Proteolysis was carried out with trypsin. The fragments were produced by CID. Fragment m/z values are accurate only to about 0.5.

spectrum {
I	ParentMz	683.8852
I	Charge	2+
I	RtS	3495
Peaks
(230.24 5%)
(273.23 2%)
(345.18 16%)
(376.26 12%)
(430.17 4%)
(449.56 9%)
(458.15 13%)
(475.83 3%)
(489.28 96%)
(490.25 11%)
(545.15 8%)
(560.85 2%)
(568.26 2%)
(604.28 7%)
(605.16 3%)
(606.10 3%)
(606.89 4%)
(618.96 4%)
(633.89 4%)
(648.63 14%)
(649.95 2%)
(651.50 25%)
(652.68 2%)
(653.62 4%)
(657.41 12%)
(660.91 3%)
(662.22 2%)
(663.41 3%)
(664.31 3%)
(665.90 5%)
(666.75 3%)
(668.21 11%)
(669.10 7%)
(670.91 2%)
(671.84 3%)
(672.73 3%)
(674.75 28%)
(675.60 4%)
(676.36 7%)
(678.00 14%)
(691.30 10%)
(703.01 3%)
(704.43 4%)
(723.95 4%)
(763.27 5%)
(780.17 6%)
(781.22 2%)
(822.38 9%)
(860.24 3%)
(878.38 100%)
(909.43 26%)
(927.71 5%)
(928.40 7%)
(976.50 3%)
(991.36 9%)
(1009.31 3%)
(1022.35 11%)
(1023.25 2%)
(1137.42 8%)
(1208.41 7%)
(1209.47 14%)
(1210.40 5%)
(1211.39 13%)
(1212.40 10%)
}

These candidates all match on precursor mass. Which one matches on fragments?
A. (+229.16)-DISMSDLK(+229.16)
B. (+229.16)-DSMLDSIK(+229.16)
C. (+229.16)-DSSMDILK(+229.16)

It's A: (+229.16)-DISMSDLK(+229.16). Matched fragment ions of the b and y series: 14 for A, 8 for B and 7 for C.

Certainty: almost certain
Annotation: 345.18: b1+ | 376.26: y1+ | 430.17: a2+ | 458.15: b2+ | 489.28: y2+ | 490.25: y2+ isotope | 545.15: b3+ | 604.28: y3+ | 605.16: y3+ isotope | 674.75: p-H2O++ | 676.36: b4+ | 691.30: y4+ | 763.27: b5+ | 822.38: y5+ | 860.24: b6-H2O+ | 878.38: b6+ | 909.43: y6+ | 991.36: b7+ | 1022.35: y7+ | 1023.25: y7+ isotope